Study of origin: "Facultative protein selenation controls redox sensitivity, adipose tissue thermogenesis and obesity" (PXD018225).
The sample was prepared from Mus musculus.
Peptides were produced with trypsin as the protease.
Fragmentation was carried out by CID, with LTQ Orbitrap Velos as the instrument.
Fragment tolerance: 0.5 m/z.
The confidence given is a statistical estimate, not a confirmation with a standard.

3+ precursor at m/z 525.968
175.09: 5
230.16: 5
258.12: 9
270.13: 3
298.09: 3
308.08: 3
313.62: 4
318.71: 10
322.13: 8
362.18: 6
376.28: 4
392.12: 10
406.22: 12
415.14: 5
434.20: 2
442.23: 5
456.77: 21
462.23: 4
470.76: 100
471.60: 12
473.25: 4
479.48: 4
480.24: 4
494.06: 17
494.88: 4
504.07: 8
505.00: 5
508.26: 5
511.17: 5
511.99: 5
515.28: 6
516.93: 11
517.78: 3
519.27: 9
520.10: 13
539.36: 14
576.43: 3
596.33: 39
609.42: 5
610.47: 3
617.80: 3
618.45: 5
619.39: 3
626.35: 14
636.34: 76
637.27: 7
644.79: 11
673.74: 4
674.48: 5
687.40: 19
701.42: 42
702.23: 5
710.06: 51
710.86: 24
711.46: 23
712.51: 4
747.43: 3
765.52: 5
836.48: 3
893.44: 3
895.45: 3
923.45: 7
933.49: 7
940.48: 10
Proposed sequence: (+229.16)-ERQPAEPPGPLR - 99%
Mods: a TMT 6/10/11-plex tag on the N-terminus
Molecular formula: C66[13C]4H115N20[15N]O20
Backbone bonds with an ion: 11 of 11
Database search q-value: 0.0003
Source protein: Tensin-1 (Tns1, E9Q0S6)
Organism: Mus musculus
Order not shown by the fragments: none
Labelled peaks: y1 at 175.09, b2^2 at 258.12, y6^2 at 318.71, b5^2 at 406.22, y4 at 442.23, b6^2 at 470.76, b2 at 515.28, b7^2 at 519.27, prec-H2O^3 at 520.10, y5 at 539.36, b9^2 at 596.33, y11^2 at 609.42, b3-NH3 at 626.35, y6 at 636.34, y6 13C at 637.27, b10^2 at 644.79, b11^2 at 701.42, y7 at 765.52, y8 at 836.48, y9 at 933.49, b6 at 940.48